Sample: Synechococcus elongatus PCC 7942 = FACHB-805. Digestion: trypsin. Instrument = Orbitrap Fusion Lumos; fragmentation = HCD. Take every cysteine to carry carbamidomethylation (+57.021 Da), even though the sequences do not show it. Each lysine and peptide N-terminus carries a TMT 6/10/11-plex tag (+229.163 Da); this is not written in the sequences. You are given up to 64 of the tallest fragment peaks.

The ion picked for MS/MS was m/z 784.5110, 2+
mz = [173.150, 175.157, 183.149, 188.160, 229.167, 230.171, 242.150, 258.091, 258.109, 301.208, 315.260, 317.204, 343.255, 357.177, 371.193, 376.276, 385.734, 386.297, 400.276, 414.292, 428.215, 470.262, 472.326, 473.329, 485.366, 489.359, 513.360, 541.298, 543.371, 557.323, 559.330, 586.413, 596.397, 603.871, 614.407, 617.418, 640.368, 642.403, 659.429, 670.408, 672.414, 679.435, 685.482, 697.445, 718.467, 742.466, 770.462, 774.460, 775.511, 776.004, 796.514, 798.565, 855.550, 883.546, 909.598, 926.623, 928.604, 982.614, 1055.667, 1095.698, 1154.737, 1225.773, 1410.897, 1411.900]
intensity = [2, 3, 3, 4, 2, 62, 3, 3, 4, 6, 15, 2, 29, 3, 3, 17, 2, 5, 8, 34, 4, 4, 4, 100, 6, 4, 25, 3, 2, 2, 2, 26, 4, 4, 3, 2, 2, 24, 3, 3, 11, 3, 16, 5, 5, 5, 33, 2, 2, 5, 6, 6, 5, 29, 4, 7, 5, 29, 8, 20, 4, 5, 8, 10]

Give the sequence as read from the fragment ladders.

Precursor (2+) at m/z 784.5110: neutral mass 1567.007 Da.

We read the y series from the C-terminus, starting from water plus a proton (19.018):
y1 376.276: +357.258 = K(+229.16)
y2 473.329: +97.053 = P
y3 586.413: +113.084 = L/I
y4 685.482: +99.069 = V
y5 798.565: +113.083 = L/I
y6 926.623: +128.058 = Q
y7 1055.667: +129.044 = E
y8 1154.737: +99.070 = V
y9 1225.773: +71.036 = A
End of the y ladder to MH+: 342.24 = L/I with the terminal +229.16

Beginning at a proton (1.007), read the b ions from the N-terminus:
b1 343.255: +342.248 = L/I with the terminal +229.16
b2 414.292: +71.037 = A
b3 513.360: +99.068 = V
b4 642.403: +129.043 = E
b5 770.462: +128.059 = Q
b6 883.546: +113.084 = L/I
b7 982.614: +99.068 = V
b8 1095.698: +113.084 = L/I
End of the b ladder to MH+ - H2O: 454.31 = possibly K(+229.16) + P

Matched to LAVEQIVLPK, 1567.011 Da calc. These steps cannot tell L from I.

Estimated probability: 0.99
Peak labels:
mz,ion
376.276,y1
473.329,y2
586.413,y3
685.482,y4
798.565,y5
926.623,y6
1055.667,y7
1154.737,y8
1225.773,y9
343.255,b1
414.292,b2
513.360,b3
642.403,b4
770.462,b5
883.546,b6
982.614,b7
1095.698,b8
909.598,y6-NH3
315.260,a1
386.297,a2
485.366,a3
614.407,a4
742.466,a5
855.550,a6
775.511,precursor-H2O++
776.004,precursor-NH3++
242.150,internal QI
258.109,internal EQ
357.177,internal VEQ
371.193,internal EQI
428.215,internal AVEQ
470.262,internal VEQI
230.171,tag ion